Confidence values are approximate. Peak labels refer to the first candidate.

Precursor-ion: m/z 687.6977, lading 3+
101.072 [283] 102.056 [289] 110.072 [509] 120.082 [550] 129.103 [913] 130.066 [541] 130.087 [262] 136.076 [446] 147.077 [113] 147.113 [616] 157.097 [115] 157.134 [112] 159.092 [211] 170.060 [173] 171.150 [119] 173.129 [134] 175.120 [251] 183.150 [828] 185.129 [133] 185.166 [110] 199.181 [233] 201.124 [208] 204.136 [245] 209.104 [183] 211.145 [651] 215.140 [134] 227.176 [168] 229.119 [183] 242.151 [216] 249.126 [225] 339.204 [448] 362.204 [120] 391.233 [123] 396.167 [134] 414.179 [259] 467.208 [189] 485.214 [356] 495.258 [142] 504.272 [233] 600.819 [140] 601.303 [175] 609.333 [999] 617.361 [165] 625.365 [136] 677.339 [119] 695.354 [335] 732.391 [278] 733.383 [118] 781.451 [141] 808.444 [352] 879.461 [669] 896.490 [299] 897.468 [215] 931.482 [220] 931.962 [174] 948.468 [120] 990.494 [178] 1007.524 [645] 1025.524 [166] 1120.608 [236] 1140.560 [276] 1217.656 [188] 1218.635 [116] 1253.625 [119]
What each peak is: y1 (147.113), y5 (625.365), y7 (781.451), y7++ (391.233), y8 (896.490), y9 (1025.524), y10 (1140.560), y11 (1253.625), b3 (414.179), b4 (485.214), b6 (695.354), b7 (808.444), y1-H2O (129.103), y1-NH3 (130.087), y8-NH3 (879.461), y9-H2O (1007.524), b3-H2O (396.167), b4-H2O (467.208), b6-H2O (677.339), a1 (102.056), a2 (249.126), Imm-H (110.072), Imm-F (120.082)
Candidates:
  EFHAPLIIDEN(+0.98)GVHELVK | confident
Modified residues: deamidation on N11
Elemental formula: C94H145N23O29
Error: +6.5 ppm
Share of listed intensity explained: 43%
Backbone bonds with an ion: 10 of 17
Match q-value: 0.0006
Organism: Homo sapiens
Neutral mass: 2060.071 Da

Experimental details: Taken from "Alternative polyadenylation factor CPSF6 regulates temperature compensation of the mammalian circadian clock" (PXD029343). The material is from Homo sapiens. Recorded for this sample: strain: U-2 OS; material: cells. Protein cleavage by trypsin. Spectra were acquired by HCD fragmentation; the instrument was Q Exactive HF.